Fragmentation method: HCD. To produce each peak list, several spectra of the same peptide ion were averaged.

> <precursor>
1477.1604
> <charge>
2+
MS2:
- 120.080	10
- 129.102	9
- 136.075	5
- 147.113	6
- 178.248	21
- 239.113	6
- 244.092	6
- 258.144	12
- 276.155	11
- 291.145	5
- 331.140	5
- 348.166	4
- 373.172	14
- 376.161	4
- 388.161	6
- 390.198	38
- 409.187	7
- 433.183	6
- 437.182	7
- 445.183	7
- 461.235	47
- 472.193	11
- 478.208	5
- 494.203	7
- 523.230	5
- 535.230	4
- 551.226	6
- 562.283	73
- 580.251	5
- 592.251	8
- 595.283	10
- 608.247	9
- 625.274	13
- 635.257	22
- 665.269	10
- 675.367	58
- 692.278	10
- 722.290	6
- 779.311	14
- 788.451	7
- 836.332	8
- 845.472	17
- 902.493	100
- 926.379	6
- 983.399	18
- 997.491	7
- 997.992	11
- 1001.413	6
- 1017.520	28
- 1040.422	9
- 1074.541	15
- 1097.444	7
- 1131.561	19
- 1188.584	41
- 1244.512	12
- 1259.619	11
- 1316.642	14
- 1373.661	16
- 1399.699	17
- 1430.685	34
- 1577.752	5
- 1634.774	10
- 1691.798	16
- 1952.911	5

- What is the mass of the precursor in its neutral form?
  2952.306 Da, where the mass equals 2 times (m/z − 1.00728).

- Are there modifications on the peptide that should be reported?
  The answer is no.

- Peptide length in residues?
  It contains 35 residues.

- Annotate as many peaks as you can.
  147.113 (y1 +K) | 276.155 (y2 +E) | 390.198 (y3 +N) | 461.235 (y4 +A) | 562.283 (y5 +T) | 675.367 (y6 +L) | 788.451 (y7 +I) | 845.472 (y8 +G) | 902.493 (y9 +G) | 1017.520 (y10 +D) | 1074.541 (y11 +G) | 1131.561 (y12 +G) | 1188.584 (y13 +G) | 1259.619 (y14 +A) | 1316.642 (y15 +G) | 1373.661 (y16 +G) | 1430.685 (y17 +G) | 1577.752 (y18 +F) | 1634.774 (y19 +G) | 1691.798 (y20 +G) | 1952.911 (y23 +GGF) | 376.161 (b5) | 433.183 (b6 +G) | 1001.413 (b12) | 129.102 (y1-18) | 258.144 (y2-18) | 373.172 (y3-17) | 472.193 (b7-18) | 635.257 (b8-18) | 692.278 (b9-18) | 779.311 (b10-18) | 836.332 (b11-18) | 983.399 (b12-18) | 1040.422 (b13-18) | 1097.444 (b14-18) | 1244.512 (b15-18) | 348.166 (a5) | 244.092 (int. NE) | 409.187 (int. FGGF) | 120.080 (Imm-F) | 136.075 (Imm-Y)

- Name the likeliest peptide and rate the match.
  GGGFGGGYGSGFGGFGGFGGGAGGGDGGILTANEK
Confidence in the match: 0.99
Alternatives: nothing close

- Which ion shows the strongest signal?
  m/z 902.493 is due to y9, that is, the last 9 residues (GGILTANEK), charge 1+.

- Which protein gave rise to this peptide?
  Keratin, type I cytoskeletal 9 (KRT9, P35527), residues 120 to 154.

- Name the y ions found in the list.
  y1, y2, y3, y4, y5, y6, y7, y8, y9, y10, y11, y12, y13, y14, y15, y16, y17, y18, y19, y20 and y23.

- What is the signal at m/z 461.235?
  That's y4 at m/z 461.235, in other words the last 4 residues (ANEK), charge 1+.